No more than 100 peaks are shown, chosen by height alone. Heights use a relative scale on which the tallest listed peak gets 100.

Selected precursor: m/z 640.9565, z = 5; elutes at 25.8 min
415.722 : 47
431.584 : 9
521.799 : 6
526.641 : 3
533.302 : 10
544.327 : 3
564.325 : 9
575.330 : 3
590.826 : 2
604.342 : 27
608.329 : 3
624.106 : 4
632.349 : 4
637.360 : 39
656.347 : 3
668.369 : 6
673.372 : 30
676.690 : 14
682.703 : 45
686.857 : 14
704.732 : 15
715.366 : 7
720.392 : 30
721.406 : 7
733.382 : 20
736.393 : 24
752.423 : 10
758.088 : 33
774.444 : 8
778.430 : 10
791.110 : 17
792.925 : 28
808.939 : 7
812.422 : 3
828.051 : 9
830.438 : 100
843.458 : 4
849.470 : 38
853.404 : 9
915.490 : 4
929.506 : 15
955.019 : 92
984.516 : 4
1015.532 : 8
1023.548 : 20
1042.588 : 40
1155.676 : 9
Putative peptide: (pyro)-QLEDLQIQRQHVIIPNHILVPEAERTK [0.90]
Mods: cyclisation to pyroglutamate on the N-terminus | Monoisotopic mass: 3199.7466 Da | Matched intensity: 81% | Bond coverage: 12 of 26 | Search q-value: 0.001 | Precursor neutral mass: 3199.746 Da | Order taken from the database: Q1-H11, P15-N16, E24-K27
Fragment assignments: y7 830.438, b16 2+ 955.019, y7 2+ 415.722, b17 3+ 682.703, y9 1042.588, precursor-H2O 5+ 637.360, b14 2+ 849.470, b19 3+ 758.088, b18 3+ 720.392, b13 2+ 792.925, y5 604.342, b12 2+ 736.393, y6 733.382, b17 2+ 1023.548, b20 3+ 791.110, y8 929.506, b11 2+ 686.857, y4 533.302, y13 2+ 752.423, y10 1155.676, y11 3+ 431.584, y6-H2O 715.366, y9 2+ 521.799, y7-H2O 812.422, internal PNHIL 575.330

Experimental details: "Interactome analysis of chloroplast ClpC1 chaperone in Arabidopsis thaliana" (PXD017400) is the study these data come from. The material is from Arabidopsis thaliana. Sample details: material: rosette leaf, StrepTactin affinity eluate. Protease for the digest: trypsin. These spectra were measured on Q Exactive.